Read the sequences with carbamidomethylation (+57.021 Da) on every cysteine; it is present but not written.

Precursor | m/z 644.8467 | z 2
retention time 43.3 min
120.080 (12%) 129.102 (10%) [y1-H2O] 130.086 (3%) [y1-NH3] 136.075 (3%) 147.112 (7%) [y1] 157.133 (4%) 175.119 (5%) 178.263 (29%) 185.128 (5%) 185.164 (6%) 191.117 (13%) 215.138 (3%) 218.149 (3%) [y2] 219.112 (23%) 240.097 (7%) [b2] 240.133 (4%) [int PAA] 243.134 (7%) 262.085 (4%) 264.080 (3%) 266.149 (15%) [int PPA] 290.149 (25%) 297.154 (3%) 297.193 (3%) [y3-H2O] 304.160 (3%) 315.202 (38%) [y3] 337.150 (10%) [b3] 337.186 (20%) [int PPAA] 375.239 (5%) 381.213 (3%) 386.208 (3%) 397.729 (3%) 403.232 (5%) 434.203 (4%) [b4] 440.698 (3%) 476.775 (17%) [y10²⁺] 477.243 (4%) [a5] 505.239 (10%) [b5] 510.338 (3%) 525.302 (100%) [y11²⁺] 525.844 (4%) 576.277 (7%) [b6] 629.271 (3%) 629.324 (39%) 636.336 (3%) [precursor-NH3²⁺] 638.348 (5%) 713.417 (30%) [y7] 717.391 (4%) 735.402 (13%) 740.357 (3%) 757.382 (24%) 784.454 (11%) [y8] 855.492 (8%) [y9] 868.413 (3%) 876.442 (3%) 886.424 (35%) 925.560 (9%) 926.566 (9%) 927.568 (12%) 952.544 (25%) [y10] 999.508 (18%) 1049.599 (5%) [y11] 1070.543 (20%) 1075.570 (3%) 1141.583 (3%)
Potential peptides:
  [Gln->pyro-Glu]-QQPPAAPTTVPAK (confidence 0.99)
Chemical formula: C58H93N15O18
Explained intensity: 47%
Protein match: Cell cycle exit and neuronal differentiation 1 (CEND1, A0A8I5R2C5)
Order not shown by the fragments: Q1-Q2, P7-V10
Probable second peptide in the scan: FAALEQPEVER (2+, m/z 644.83): y1 175.12, b2 219.11, b3 290.15, y2 304.16, b4 403.23, y5 629.32, b7 757.38, b8 886.42, y8 999.51, y9 1070.54, y10 1141.58

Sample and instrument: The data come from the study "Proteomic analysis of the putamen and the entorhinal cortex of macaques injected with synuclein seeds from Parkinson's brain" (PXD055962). The sample: organism: Papio (baboon). Digestion protease: trypsin. The fragmentation method was HCD, and the measurements were made on Orbitrap Fusion Lumos.